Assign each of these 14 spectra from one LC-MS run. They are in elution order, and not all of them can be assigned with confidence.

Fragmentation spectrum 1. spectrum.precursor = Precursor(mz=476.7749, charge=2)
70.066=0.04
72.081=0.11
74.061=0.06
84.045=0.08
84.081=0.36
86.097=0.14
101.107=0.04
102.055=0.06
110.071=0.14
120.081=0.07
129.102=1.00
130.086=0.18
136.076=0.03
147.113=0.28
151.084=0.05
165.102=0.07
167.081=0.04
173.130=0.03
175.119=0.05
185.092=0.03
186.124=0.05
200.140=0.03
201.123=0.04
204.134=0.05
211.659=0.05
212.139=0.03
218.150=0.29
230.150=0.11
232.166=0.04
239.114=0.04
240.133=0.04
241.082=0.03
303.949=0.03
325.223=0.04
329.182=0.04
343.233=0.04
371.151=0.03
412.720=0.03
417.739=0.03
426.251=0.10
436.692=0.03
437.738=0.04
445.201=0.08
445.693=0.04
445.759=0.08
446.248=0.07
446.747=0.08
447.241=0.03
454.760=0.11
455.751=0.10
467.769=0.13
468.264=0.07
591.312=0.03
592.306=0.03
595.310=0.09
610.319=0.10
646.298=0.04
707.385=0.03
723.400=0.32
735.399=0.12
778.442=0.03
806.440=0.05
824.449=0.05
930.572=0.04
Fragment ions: 147.11 y_1 | 218.15 y_2 | 610.32 y_5 | 723.40 y_6 | 426.25 y_7^2+ | 230.15 b_2 | 343.23 b_3 | 735.40 b_6 | 806.44 b_7 | 129.10 y_1-H2O | 130.09 y_1-NH3 | 200.14 y_2-H2O | 201.12 y_2-NH3 | 592.31 y_5-H2O | 417.74 y_7-NH3^2+ | 212.14 b_2-H2O | 325.22 b_3-H2O | 74.06 a_1 | 778.44 a_7 | 467.77 precursor-H2O^2+ | 468.26 precursor-NH3^2+ | 84.05 immonium Q-NH3 | 84.08 immonium K-NH3 | 86.10 immonium L/I | 101.11 immonium K
Peptide: TKIQLEAK and a sodium ion in place of a proton (+21.982 Da), position not fixed by the fragments
Match confidence: 0.90
Other contenders: none

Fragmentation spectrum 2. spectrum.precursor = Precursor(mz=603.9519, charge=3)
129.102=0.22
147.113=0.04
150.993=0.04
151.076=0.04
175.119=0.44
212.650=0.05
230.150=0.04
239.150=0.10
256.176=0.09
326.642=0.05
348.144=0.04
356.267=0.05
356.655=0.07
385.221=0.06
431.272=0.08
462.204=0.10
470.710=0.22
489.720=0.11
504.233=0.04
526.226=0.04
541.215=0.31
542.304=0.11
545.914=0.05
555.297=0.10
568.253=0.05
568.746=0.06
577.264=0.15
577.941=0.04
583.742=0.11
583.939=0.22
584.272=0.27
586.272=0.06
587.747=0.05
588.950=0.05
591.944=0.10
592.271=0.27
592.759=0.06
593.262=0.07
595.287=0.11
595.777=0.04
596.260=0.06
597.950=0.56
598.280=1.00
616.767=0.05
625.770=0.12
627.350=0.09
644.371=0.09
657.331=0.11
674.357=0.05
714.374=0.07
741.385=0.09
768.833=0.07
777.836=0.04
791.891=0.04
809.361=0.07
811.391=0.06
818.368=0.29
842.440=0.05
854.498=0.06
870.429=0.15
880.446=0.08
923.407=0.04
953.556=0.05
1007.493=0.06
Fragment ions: 175.12 y_1 | 431.27 y_3 | 674.36 y_5 | 470.71 y_7^2+ | 777.84 y_12^2+ | 256.18 b_2 | 385.22 b_3 | 627.35 b_5 | 741.39 b_6 | 870.43 b_7 | 568.75 b_9^2+ | 625.77 b_10^2+ | 818.37 b_13^2+ | 542.30 y_4-H2O | 657.33 y_5-NH3 | 462.20 y_7-NH3^2+ | 526.23 y_8-H2O^2+ | 583.74 y_9-NH3^2+ | 768.83 y_12-H2O^2+ | 239.15 b_2-NH3 | 616.77 b_10-H2O^2+ | 809.36 b_13-H2O^2+ | 842.44 a_7 | 597.95 precursor-H2O^3+ | 598.28 precursor-NH3^3+
Peptide: VRELENEVENEQKR plus a calcium ion in place of two protons (+37.947 Da), site not determined
Match confidence: 0.90
Other contenders: none

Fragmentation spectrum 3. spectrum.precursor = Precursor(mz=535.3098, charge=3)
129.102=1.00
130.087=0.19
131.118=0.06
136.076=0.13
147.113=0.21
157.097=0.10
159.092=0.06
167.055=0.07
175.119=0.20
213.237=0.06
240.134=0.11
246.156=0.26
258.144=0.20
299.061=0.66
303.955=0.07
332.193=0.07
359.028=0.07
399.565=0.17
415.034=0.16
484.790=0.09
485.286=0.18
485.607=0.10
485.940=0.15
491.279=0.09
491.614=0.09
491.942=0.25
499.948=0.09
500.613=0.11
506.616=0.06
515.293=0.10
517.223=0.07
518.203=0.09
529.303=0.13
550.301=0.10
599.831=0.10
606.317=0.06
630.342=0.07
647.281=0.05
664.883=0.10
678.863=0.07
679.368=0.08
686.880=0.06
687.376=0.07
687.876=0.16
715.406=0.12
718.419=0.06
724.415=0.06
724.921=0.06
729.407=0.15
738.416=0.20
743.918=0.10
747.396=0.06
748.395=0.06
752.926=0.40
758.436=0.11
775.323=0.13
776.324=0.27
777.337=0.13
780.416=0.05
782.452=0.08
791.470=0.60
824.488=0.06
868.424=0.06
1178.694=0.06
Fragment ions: 147.11 y_1 | 679.37 y_6 | 780.42 y_7 | 724.42 y_13^2+ | 752.93 y_14^2+ | 157.10 b_2 | 258.14 b_3 | 515.29 b_5 | 1178.69 b_12 | 729.41 b_14^2+ | 130.09 y_1-NH3 | 664.88 y_12-H2O^2+ | 715.41 y_13-H2O^2+ | 743.92 y_14-H2O^2+ | 240.13 b_3-H2O | 129.10 a_2 | 529.30 precursor-H2O^3+ | 724.92 y_13^2+ isotope
Peptide: VGTTRVPLTGPVKEK + a sodium ion in place of a proton (+21.982 Da) (site open)
Match confidence: 0.90
Other contenders: none

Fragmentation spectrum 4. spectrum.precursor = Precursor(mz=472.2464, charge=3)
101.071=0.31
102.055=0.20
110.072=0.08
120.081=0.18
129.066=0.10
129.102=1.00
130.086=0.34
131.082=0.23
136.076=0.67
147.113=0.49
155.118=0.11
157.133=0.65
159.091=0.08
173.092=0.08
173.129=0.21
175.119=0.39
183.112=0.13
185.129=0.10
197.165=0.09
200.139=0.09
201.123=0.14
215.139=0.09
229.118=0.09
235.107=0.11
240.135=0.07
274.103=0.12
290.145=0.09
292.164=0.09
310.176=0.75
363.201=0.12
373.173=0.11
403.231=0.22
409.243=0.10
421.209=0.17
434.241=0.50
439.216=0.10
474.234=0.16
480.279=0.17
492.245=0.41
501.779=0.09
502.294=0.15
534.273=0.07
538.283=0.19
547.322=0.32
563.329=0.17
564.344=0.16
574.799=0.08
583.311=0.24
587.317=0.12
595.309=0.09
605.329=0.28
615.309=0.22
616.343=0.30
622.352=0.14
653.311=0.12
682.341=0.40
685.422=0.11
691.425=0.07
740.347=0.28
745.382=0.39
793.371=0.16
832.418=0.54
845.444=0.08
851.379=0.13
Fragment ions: no assignments
Peptide: none found

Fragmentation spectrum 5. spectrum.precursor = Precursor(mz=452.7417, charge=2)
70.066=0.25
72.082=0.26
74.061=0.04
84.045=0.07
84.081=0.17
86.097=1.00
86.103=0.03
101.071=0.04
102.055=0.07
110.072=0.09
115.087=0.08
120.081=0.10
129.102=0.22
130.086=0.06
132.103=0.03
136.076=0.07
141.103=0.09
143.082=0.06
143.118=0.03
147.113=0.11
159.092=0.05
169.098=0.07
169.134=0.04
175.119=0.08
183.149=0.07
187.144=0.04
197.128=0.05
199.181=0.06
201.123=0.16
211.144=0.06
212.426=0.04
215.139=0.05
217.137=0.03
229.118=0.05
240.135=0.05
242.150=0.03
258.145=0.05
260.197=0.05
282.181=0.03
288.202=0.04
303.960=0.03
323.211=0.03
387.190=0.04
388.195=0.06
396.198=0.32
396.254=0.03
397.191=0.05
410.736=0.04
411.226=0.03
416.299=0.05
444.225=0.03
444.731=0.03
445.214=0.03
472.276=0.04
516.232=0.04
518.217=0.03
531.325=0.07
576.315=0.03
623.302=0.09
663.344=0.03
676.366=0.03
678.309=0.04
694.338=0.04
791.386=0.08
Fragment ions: 132.10 y_1 | 260.20 y_2 | 411.23 y_3 | 623.30 y_5 | 694.34 y_6 | 791.39 y_7 | 396.20 y_7^2+ | 211.14 b_2 | 282.18 b_3 | 387.19 b_7^2+ | 183.15 a_2 | 444.23 precursor-NH3^2+ | 141.10 internal-PA-CO | 169.10 internal-PA | 70.07 immonium P | 84.08 immonium K-NH3 | 86.10 immonium L/I
Peptide: LPAPDEKI plus a sodium ion in place of a proton (+21.982 Da), site not determined
Match confidence: 0.90
Other contenders: none

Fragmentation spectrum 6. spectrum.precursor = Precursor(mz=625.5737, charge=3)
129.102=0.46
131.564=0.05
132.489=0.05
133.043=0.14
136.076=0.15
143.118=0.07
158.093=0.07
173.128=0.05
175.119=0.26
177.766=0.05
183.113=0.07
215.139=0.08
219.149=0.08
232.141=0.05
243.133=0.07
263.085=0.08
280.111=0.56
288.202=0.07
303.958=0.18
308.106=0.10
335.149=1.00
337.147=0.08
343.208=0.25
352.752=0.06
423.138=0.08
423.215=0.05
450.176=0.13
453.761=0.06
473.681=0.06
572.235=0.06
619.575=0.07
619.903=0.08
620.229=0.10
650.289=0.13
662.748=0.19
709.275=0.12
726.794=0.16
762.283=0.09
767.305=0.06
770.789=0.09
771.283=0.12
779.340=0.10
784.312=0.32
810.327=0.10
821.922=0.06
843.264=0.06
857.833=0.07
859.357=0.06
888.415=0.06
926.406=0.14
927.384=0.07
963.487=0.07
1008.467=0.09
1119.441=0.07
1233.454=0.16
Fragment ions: no assignments
Peptide: not identified

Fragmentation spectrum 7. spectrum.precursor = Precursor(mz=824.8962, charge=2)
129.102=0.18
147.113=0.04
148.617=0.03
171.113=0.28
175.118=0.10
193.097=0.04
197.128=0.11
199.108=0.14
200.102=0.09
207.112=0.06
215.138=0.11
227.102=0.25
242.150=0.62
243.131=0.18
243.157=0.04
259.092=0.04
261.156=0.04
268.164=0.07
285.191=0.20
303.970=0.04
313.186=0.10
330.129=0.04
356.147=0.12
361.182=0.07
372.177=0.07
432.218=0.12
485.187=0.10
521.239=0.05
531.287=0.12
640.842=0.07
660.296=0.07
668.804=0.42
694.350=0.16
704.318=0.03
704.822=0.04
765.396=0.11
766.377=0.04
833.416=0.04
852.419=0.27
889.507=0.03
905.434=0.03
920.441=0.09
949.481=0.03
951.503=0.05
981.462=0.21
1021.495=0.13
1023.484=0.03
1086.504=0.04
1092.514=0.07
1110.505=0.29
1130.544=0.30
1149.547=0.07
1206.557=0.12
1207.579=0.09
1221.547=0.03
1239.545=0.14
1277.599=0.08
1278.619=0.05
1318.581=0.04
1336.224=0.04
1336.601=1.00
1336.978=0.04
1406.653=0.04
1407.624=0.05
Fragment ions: 147.11 y_1 | 261.16 y_2 | 521.24 y_4 | 833.42 y_7 | 920.44 y_8 | 1021.50 y_9 | 1092.51 y_10 | 1149.55 y_11 | 1206.56 y_12 | 1277.60 y_13 | 1406.65 y_14 | 243.13 b_2 | 372.18 b_3 | 129.10 y_1-H2O | 215.14 a_2
Peptide: LEEAGGATSAQIEMNK
Match confidence: 0.90
Other contenders: none
Share of listed intensity explained: 17%
Order not shown by the fragments: L1-E2, A10-I12, E13-M14
Likely interfering peptide: LGAAPEEESAYVAGER, 2+, precursor 824.89. Ions: 171.11 b_2 | 175.12 y_1 | 242.15 b_3 | 313.19 b_4 | 361.18 y_3 | 432.22 y_4 | 531.29 y_5 | 694.35 y_6 | 852.42 y_8 | 981.46 y_9 | 1110.51 y_10 | 1239.55 y_11 | 1336.60 y_12

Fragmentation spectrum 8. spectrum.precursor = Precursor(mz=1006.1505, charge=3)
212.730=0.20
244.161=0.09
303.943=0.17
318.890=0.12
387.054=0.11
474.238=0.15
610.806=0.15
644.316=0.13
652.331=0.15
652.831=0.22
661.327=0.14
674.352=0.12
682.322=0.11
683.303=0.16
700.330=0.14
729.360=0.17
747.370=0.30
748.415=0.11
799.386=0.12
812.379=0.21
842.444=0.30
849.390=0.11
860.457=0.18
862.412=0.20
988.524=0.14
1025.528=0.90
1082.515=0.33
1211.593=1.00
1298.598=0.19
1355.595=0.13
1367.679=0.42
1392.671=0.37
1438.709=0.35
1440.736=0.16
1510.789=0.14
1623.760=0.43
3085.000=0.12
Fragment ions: 674.35 y_6 | 862.41 y_8 | 1082.52 y_10 | 1298.60 y_12 | 1623.76 y_15 | 812.38 y_15^2+ | 610.81 b_10^2+ | 661.33 b_11^2+ | 1392.67 b_12 | 652.33 b_11-H2O^2+ | 652.83 b_11-H2O^2+ isotope
Peptide: VQHLRQEAEETAPDLSEGYSTADELAR as its M+1 isotope
Match confidence: 0.90
Other contenders: none
Share of listed intensity explained: 30%
Order not shown by the fragments: V1-E10, P13-L15, S16-E17, G18-Y19, S20-T21, A22-R27

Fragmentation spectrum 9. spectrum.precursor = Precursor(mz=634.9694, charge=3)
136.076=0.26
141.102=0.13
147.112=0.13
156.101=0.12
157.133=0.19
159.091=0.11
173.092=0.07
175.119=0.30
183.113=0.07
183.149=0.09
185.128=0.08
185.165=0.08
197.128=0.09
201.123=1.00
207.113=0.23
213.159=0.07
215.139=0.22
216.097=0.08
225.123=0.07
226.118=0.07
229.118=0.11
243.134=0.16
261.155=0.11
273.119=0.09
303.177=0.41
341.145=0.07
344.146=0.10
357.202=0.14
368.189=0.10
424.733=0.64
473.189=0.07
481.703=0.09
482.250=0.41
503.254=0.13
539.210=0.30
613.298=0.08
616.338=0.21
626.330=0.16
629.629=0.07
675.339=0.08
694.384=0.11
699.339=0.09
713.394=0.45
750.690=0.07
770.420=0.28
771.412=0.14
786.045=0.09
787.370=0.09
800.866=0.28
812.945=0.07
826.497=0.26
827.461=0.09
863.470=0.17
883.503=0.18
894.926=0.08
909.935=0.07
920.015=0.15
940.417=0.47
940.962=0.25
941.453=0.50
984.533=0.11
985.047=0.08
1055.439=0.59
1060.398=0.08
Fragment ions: 175.12 y_1 | 303.18 y_2 | 503.25 y_4 | 616.34 y_5 | 713.39 y_6 | 357.20 y_6^2+ | 482.25 y_8^2+ | 613.30 y_10^2+ | 940.42 b_8 | 539.21 b_9^2+ | 800.87 b_14^2+ | 1060.40 b_9-NH3 | 207.11 a_2 | 136.08 immonium Y
Peptide: AYTGREFDDLPLAEQR plus a sodium ion in place of a proton (+21.982 Da), site not determined
Match confidence: 0.90
Other contenders: none

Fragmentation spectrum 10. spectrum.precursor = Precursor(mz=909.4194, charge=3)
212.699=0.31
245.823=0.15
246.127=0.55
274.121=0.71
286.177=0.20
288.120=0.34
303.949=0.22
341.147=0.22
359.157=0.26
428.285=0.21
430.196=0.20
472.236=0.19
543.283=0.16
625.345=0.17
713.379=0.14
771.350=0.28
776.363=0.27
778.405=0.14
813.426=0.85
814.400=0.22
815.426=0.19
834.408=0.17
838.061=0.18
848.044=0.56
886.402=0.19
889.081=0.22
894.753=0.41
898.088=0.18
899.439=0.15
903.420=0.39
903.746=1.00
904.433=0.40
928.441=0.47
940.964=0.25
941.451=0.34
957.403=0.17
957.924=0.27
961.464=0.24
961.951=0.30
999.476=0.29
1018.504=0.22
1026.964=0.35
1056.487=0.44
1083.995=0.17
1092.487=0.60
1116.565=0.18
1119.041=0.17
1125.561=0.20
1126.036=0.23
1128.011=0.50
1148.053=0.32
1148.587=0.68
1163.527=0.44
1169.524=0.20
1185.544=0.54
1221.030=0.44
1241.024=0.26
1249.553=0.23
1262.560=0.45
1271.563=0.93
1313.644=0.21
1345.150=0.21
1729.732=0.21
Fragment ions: 625.35 y_5 | 813.43 y_7 | 928.44 y_8 | 1056.49 y_9 | 1185.54 y_10 | 1313.64 y_11 | 961.46 y_16^2+ | 1026.96 y_17^2+ | 1092.49 y_18^2+ | 1128.01 y_19^2+ | 1163.53 y_20^2+ | 1221.03 y_21^2+ | 1271.56 y_22^2+ | 848.04 y_22^3+ | 286.18 b_3 | 472.24 b_5 | 543.28 b_6 | 771.35 b_14^2+ | 957.40 b_17^2+ | 1084.00 y_18-NH3^2+ | 1262.56 y_22-H2O^2+ | 903.42 precursor-H2O^3+ | 903.75 precursor-NH3^3+ | 274.12 internal-AAM | 288.12 internal-TDA | 359.16 internal-TDAA
Peptide: AITDAAMMAEELKKEQDTSAHLER with a calcium ion in place of two protons (+37.947 Da) (unlocalised)
Match confidence: 0.90
Other contenders: none

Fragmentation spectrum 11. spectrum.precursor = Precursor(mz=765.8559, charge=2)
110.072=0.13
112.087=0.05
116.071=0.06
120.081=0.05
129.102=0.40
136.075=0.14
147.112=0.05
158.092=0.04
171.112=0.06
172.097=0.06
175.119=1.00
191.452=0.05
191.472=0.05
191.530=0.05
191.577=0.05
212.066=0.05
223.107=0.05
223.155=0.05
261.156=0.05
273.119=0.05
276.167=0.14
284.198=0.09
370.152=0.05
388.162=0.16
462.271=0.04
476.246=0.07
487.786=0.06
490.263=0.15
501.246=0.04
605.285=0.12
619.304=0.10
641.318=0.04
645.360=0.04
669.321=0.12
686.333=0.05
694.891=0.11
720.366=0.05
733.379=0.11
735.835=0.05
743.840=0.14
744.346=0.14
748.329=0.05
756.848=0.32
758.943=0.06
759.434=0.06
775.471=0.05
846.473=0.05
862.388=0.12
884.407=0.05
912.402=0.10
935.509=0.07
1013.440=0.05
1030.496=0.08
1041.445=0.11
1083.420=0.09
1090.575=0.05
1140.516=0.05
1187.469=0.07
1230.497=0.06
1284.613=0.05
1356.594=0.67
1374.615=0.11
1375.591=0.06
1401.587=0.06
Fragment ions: 175.12 y_1 | 490.26 y_4 | 619.30 y_5 | 862.39 y_7 | 171.11 b_2 | 284.20 b_3 | 669.32 b_6 | 912.40 b_8 | 1041.45 b_9 | 1140.52 b_10 | 1356.59 b_12 | 158.09 y_1-NH3 | 273.12 y_2-NH3 | 1083.42 y_9-NH3 | 1230.50 y_10-NH3 | 884.41 a_8 | 756.85 precursor-H2O^2+ | 112.09 immonium R-NH3 | 120.08 immonium F
Peptide: IGIFSENEEVTDR with a sodium ion in place of a proton (+21.982 Da) (unlocalised)
Match confidence: 0.90
Other contenders: none

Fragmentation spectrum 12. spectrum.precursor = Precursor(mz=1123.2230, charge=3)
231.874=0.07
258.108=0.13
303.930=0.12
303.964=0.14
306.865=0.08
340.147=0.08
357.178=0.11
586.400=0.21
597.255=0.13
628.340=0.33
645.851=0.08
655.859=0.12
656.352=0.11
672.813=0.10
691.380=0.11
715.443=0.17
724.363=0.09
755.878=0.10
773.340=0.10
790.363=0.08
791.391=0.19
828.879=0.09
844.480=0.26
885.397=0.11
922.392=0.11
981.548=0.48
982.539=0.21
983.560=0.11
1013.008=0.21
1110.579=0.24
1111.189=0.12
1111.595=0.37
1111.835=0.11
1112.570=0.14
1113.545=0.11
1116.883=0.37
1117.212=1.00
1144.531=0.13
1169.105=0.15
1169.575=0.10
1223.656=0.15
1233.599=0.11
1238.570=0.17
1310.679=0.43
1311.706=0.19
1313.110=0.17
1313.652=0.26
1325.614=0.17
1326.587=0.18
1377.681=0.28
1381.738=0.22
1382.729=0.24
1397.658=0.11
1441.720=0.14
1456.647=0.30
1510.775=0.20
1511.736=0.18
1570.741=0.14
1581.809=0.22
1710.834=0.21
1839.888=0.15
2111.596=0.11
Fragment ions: 586.40 y_5 | 715.44 y_6 | 844.48 y_7 | 981.55 y_8 | 1110.58 y_9 | 1223.66 y_10 | 655.86 y_11^2+ | 1381.74 y_12 | 691.38 y_12^2+ | 1510.78 y_13 | 1581.81 y_14 | 1710.83 y_15 | 1839.89 y_16 | 1112.57 y_20^2+ | 1169.11 y_21^2+ | 1233.60 y_22^2+ | 1313.65 y_23^2+ | 1377.68 y_24^2+ | 1570.74 y_27^2+ | 357.18 b_3 | 1144.53 b_9 | 672.81 b_11^2+ | 340.15 b_3-NH3 | 597.26 b_5-NH3 | 724.36 b_6-H2O | 1326.59 b_11-H2O | 1397.66 b_12-H2O | 755.88 b_13-H2O^2+ | 885.40 b_15-NH3^2+ | 1117.21 precursor-H2O^3+ | 258.11 internal-EQ
Peptide: QVEQEKC(+57.02)ELQ(+0.98)AALEEAEASLEHEEGKILR
Match confidence: 0.35
Other contenders: QVEQEKC(+57.02)EIQ(+0.98)AALEEAEASLEHEEGKILR (confidence 0.35)
The sequence fits with Ile and with Leu.

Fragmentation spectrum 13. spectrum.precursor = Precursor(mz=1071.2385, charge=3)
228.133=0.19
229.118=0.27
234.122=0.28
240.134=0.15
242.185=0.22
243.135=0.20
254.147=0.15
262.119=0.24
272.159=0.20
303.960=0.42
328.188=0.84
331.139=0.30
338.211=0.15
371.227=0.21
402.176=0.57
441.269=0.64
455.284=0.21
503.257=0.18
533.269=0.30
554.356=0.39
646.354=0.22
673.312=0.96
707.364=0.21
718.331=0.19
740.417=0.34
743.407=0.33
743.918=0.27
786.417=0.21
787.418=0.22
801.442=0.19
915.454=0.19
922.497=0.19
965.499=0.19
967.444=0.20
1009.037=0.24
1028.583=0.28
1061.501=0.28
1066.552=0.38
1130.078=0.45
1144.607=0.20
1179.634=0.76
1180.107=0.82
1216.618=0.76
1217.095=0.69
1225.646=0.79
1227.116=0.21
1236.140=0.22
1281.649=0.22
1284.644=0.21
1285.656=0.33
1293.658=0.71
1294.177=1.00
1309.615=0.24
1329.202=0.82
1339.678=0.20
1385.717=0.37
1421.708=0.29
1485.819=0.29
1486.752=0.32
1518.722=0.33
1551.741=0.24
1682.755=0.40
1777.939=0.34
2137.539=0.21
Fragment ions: 1485.82 y_12 | 965.50 y_16^2+ | 1009.04 y_17^2+ | 1130.08 y_19^2+ | 1179.63 y_20^2+ | 1236.14 y_21^2+ | 1293.66 y_22^2+ | 1329.20 y_23^2+ | 1385.72 y_24^2+ | 328.19 b_3 | 441.27 b_4 | 554.36 b_5 | 740.42 b_7 | 1284.64 y_22-H2O^2+ | 371.23 internal-IEK | 455.28 internal-VELL
Peptide: VVELLADIVQNSSLEDSQIEKERDVILR as its M+1 isotope
Match confidence: 0.85
Other contenders: none
Share of listed intensity explained: 30%
Order not shown by the fragments: V1-E3, Q10-N11, S13-D16, S17-R28

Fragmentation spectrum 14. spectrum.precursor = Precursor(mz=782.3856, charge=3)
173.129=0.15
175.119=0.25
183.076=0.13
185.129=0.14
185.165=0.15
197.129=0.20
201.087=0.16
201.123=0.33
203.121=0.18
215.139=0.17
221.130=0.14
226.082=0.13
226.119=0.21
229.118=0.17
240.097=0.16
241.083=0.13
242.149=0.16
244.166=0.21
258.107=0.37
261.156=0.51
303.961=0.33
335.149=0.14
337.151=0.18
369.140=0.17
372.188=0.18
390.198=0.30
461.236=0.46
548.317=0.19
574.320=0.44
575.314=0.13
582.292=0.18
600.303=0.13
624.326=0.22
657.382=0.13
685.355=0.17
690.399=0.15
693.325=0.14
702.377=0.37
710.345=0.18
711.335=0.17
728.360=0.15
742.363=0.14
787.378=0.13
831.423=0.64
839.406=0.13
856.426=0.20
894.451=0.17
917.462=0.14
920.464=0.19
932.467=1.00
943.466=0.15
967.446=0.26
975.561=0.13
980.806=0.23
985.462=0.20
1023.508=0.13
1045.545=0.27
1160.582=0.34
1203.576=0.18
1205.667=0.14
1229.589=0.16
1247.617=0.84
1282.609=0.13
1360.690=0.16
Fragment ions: 261.16 y_3 | 390.20 y_4 | 461.24 y_5 | 574.32 y_6 | 702.38 y_7 | 831.42 y_8 | 932.47 y_9 | 1045.55 y_10 | 1160.58 y_11 | 1247.62 y_12 | 1360.69 y_13 | 372.19 b_3 | 600.30 b_5 | 728.36 b_6 | 856.43 b_7 | 985.46 b_8 | 685.36 y_7-NH3 | 1229.59 y_12-H2O | 226.08 b_2-H2O | 582.29 b_5-H2O | 710.35 b_6-H2O | 711.34 b_6-NH3 | 967.45 b_8-H2O | 1282.61 b_11-H2O | 173.13 internal-IS-CO | 183.08 internal-AE-H2O | 185.13 internal-IA | 197.13 internal-LT-H2O | 201.09 internal-AE | 201.12 internal-IS | 215.14 internal-LT | 229.12 internal-N(+0.98)L | 240.10 internal-QE-H2O | 242.15 internal-LQ | 258.11 internal-QE
Peptide: ENKN(+0.98)LQQEISDLTEQIAEGGK
Match confidence: 0.60
Other contenders: EN(+0.98)KNLQQEISDLTEQIAEGGK (confidence 0.35)
Localization is not certain.

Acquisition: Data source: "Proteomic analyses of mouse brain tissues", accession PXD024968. organism=Mus musculus. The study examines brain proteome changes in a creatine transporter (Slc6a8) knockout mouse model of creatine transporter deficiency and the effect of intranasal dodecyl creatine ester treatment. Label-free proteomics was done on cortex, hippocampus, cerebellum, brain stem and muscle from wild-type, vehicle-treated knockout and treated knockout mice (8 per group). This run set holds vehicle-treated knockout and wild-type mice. Proteolysis: trypsin. The measurements used Q Exactive HF as the mass spectrometer and HCD for fragmentation.